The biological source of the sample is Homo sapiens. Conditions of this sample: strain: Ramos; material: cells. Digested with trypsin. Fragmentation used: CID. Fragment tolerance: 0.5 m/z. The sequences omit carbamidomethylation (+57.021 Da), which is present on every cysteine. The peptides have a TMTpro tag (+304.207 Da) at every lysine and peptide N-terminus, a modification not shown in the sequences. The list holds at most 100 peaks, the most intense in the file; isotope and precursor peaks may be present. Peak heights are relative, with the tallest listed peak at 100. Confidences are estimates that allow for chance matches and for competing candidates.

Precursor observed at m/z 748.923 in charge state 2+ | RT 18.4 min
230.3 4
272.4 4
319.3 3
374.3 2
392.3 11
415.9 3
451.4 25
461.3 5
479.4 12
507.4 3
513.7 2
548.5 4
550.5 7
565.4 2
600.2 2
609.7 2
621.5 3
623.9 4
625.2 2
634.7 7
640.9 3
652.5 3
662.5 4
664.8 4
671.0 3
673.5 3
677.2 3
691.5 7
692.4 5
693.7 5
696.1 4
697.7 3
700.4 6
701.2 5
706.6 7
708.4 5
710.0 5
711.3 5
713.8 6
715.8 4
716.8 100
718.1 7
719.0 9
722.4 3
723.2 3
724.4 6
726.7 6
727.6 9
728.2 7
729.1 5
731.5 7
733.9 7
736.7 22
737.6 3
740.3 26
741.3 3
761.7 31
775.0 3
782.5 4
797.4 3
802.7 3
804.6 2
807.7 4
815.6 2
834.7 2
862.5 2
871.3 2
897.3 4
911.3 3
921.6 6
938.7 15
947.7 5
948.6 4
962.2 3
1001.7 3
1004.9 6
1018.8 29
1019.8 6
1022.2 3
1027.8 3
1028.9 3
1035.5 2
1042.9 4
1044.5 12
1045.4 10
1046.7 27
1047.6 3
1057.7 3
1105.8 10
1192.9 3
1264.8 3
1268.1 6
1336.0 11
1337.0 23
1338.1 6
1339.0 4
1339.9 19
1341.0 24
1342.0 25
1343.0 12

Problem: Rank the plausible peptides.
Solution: SSPCPNVK, probability 0.99

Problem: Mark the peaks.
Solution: b1 at 392.3 | y1 or a2 at 451.4 | b2 at 479.4 | a3 at 548.5 | y2 at 550.5 | y3 at 664.8 | b4 at 736.7 | b4 isotope at 737.6 | p-H2O++ at 740.3 | y4 at 761.7 | b5-H2O at 815.6 | y5 at 921.6 | b6 at 947.7 | y6-NH3 at 1001.7 | y6 at 1018.8 | y6 isotope at 1019.8 | b7 at 1046.7 | b7 isotope at 1047.6 | y7 at 1105.8

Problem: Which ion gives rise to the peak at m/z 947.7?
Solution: The ion observed at m/z 947.7 is b6. It represents the first 6 residues (SSPCPN), charge 1+.

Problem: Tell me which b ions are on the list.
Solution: b1, b2, b4, b6 and b7.

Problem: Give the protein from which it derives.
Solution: RING finger protein unkempt homolog (UNK, Q9C0B0), residues 254 to 261.

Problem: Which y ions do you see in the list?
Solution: y2, y3, y4, y5, y6 and y7.